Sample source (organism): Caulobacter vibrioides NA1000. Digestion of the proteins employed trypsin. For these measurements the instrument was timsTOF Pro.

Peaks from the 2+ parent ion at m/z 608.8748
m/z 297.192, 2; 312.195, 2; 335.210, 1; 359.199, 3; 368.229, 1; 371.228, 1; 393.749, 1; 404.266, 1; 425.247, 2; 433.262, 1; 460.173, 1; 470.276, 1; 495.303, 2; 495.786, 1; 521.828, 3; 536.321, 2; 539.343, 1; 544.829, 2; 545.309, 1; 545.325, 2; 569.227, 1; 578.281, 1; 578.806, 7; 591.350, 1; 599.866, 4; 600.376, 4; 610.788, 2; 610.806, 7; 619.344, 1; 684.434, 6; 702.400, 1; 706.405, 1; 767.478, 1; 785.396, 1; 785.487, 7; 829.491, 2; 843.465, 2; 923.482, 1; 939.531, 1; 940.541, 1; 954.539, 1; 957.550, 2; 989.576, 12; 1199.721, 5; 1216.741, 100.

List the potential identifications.
#1 KVGFTPAKQLK [99%]

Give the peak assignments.
y6 684.434
y7 785.487
y9 989.576
y10++ 544.829
b8 829.491
b9 957.550
y3-NH3 371.228
y7-H2O 767.478
b9-H2O 939.531
b9-H2O++ 470.276
parent-H2O++ 599.866
parent 1216.741
int PAK 297.192
int PAKQ 425.247
y10++ isotope 545.325

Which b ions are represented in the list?
b8 and b9.